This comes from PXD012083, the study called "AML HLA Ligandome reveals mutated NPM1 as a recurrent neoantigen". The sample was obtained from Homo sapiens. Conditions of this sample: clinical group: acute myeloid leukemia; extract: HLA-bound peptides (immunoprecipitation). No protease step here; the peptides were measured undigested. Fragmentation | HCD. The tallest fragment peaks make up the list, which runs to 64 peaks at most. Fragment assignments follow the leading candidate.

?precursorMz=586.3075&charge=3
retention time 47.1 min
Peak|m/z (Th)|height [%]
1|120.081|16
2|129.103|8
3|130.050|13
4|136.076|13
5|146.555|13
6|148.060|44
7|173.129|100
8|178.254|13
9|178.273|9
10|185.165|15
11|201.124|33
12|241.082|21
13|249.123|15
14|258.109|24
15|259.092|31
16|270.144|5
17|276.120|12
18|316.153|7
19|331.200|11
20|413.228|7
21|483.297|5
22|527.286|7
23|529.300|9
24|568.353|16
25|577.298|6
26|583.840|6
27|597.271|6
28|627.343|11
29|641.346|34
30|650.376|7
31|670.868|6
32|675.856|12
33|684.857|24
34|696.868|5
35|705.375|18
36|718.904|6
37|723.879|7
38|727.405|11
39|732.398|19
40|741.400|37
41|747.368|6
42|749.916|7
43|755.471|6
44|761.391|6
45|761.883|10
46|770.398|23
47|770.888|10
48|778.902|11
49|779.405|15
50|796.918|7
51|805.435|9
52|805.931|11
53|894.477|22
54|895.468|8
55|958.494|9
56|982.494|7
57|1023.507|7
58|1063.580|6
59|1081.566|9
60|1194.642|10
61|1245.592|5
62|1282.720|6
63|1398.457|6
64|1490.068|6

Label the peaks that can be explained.
y1 +E (148.060); y2 +Q (276.120); y14++ (778.902); b2 +SL (201.124); b3 +D (316.153); b6 +SGH (597.271); b9 +EKK (982.494); b10 +V (1081.566); b11 +I (1194.642); b12++ +S (641.346); b13++ +S (684.857); b14++ +L (741.400); b15++ +Q (805.435); y1-H2O (130.050); y2-H2O (258.109); y2-NH3 (259.092); y14-NH3++ (770.398); b13-H2O++ (675.856); b14-H2O++ (732.398); b15-NH3++ (796.918); a2 (173.129); y14++ isotope (779.405); b15++ isotope (805.931)

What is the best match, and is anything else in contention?
1. SLDSGHEKKVISSLQE (confidence 99%)

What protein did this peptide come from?
High affinity immunoglobulin gamma Fc receptor I (FCGR1A, P12314), residues 328 to 343; number of other genes with the same peptide: 1.

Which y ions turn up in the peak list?
y1, y2 and y14.